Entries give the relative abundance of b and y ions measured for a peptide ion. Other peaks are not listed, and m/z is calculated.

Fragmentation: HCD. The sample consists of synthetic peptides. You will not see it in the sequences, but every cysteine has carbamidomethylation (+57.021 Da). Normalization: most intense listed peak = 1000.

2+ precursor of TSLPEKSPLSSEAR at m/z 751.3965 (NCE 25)
{175.119, 20} y1
{189.087, 43} b2
{246.156, 82} y2
{302.171, 24} b3
{399.224, 7} b4
{462.231, 12} y4
{487.767, 31} y9 2+
{528.266, 14} b5
{549.263, 7} y5
{552.288, 11} y10 2+
{600.815, 1000} y11 2+
{656.361, 18} b6
{657.357, 183} y12 2+
{662.347, 6} y6
{700.873, 30} y13 2+
{743.393, 65} b7
{759.400, 214} y7
{846.432, 230} y8
{953.530, 9} b9
{974.527, 91} y9
{1103.569, 30} y10
{1200.622, 259} y11
{1256.637, 30} b12

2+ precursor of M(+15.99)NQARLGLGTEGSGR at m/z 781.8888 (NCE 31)
{175.119, 450} y1
{262.086, 201} b2
{376.194, 1000} y4
{390.144, 152} b3
{587.320, 128} y12 2+
{606.284, 120} y6
{617.282, 129} b5
{663.306, 373} y7
{708.371, 300} y14 2+
{776.390, 174} y8
{833.411, 657} y9
{900.472, 135} b8
{946.495, 489} y10
{1187.584, 390} b11
{1388.659, 132} b14

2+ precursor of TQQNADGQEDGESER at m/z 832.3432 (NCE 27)
{175.119, 134} y1
{230.114, 963} b2
{304.162, 61} y2
{358.172, 365} b3
{391.194, 459} y3
{411.167, 58} y7 2+
{472.215, 219} b4
{543.252, 307} b5
{577.258, 451} y5
{658.279, 236} b6
{692.285, 375} y6
{717.790, 710} y13 2+
{781.819, 60} y14 2+
{821.327, 563} y7
{843.359, 78} b8
{949.386, 149} y8
{1006.407, 897} y9
{1121.434, 1000} y10
{1192.471, 634} y11
{1273.493, 85} b12
{1306.514, 769} y12
{1434.573, 566} y13

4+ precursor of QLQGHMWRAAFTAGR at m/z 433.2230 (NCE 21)
{152.092, 25} y3 2+
{175.119, 38} y1
{202.616, 31} y4 2+
{232.140, 221} y2
{242.150, 125} b2
{303.178, 428} y3
{404.225, 218} y4
{435.221, 59} y11 3+
{454.228, 1000} y12 3+
{496.914, 413} y13 3+
{518.278, 334} y9 2+
{534.609, 288} y14 3+
{583.798, 540} y10 2+
{652.327, 32} y11 2+
{680.838, 112} y12 2+

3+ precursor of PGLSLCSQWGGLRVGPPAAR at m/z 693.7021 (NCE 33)
{155.081, 632} b2
{175.119, 127} y1
{246.156, 10} y2
{268.166, 274} b3
{355.198, 180} b4
{468.282, 57} b5
{468.791, 12} y9 2+
{497.301, 31} y10 2+
{511.299, 38} y5
{525.812, 106} y11 2+
{568.320, 76} y6
{618.852, 150} y12 2+
{628.312, 31} b6
{667.389, 42} y7
{682.881, 121} y13 2+
{726.397, 465} y14 2+
{756.393, 15} b14 2+
{806.412, 958} y15 2+
{843.403, 48} b8
{862.954, 491} y16 2+
{906.470, 1000} y17 2+
{963.012, 209} y18 2+
{991.523, 527} y19 2+

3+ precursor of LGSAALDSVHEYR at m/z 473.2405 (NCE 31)
{171.113, 332} b2
{175.119, 110} y1
{258.145, 112} b3
{302.646, 180} y4 2+
{329.182, 30} b4
{338.182, 347} y2
{352.180, 49} y5 2+
{395.696, 169} y6 2+
{400.219, 50} b5
{453.209, 292} y7 2+
{467.225, 296} y3
{509.751, 511} y8 2+
{545.270, 645} y9 2+
{580.788, 186} y10 2+
{604.284, 679} y4
{624.304, 141} y11 2+
{652.815, 217} y12 2+
{703.352, 156} y5
{790.384, 501} y6
{905.411, 1000} y7
{1018.495, 411} y8
{1089.532, 175} y9
{1160.569, 20} y10

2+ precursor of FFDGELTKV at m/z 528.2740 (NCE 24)
{118.086, 29} y1
{246.181, 75} y2
{295.144, 272} b2
{347.229, 56} y3
{410.171, 89} b3
{454.740, 26} y8 2+
{460.313, 61} y4
{467.193, 8} b4
{469.735, 37} b8 2+
{589.356, 17} y5
{596.235, 30} b5
{646.377, 157} y6
{709.319, 28} b6
{761.404, 1000} y7
{810.367, 63} b7
{908.472, 252} y8
{938.462, 37} b8

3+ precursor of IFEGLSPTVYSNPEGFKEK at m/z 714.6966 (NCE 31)
{147.113, 113} y1
{261.160, 994} b2
{276.155, 116} y2
{390.202, 128} b3
{404.250, 194} y3
{417.721, 160} y7 2+
{447.224, 247} b4
{474.743, 24} y8 2+
{518.259, 48} y9 2+
{551.319, 69} y4
{560.308, 61} b5
{599.791, 68} y10 2+
{608.340, 242} y5
{647.340, 53} b6
{649.325, 99} y11 2+
{699.849, 80} y12 2+
{737.383, 56} y6
{748.375, 1000} y13 2+
{791.891, 537} y14 2+
{834.436, 682} y7
{845.440, 43} b8
{848.433, 53} y15 2+
{876.944, 302} y16 2+
{933.967, 21} b17 2+
{941.465, 380} y17 2+
{944.509, 48} b9
{948.479, 164} y8
{1014.999, 129} y18 2+
{1035.510, 363} y9
{1198.574, 620} y10
{1297.642, 139} y11
{1398.690, 81} y12
{1495.743, 306} y13
{1582.775, 74} y14

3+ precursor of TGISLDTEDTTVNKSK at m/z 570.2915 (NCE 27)
{147.113, 56} y1
{159.076, 138} b2
{234.145, 37} y2
{272.160, 89} b3
{359.193, 32} b4
{446.740, 16} y8 2+
{476.283, 48} y4
{511.262, 18} y9 2+
{561.786, 156} y10 2+
{575.351, 29} y5
{619.299, 195} y11 2+
{675.841, 198} y12 2+
{719.357, 1000} y13 2+
{775.899, 231} y14 2+
{777.446, 50} y7
{804.410, 236} y15 2+
{892.473, 54} y8
{1122.564, 33} y10
{1237.591, 32} y11

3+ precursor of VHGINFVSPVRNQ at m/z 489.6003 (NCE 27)
{147.076, 30} y1
{237.135, 74} b2
{258.648, 4} y4 2+
{261.119, 7} y2
{261.145, 12} b5 2+
{294.156, 22} b3
{307.174, 420} y5 2+
{334.679, 62} b6 2+
{350.690, 200} y6 2+
{384.214, 32} b7 2+
{407.240, 29} b4
{417.220, 53} y3
{427.730, 105} b8 2+
{516.289, 101} y4
{521.283, 191} b5
{603.841, 2} b11 2+
{613.342, 688} y5
{660.862, 3} b12 2+
{668.352, 903} b6
{684.363, 13} y12 2+
{700.374, 1000} y6
{767.420, 106} b7
{799.442, 31} y7
{854.452, 22} b8

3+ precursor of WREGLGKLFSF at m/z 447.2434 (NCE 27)
{166.086, 1000} y1
{253.118, 367} y2
{265.130, 25} b4 2+
{343.188, 74} b2
{400.187, 29} y3
{406.239, 18} y7 2+
{414.230, 56} b7 2+
{470.772, 125} b8 2+
{472.230, 41} b3
{529.252, 405} b4
{544.306, 238} b9 2+
{577.322, 294} y10 2+
{587.822, 269} b10 2+
{641.366, 79} y5
{642.336, 183} b5
{698.387, 541} y6
{811.471, 21} y7
{827.452, 112} b7
{868.493, 14} y8
{940.536, 27} b8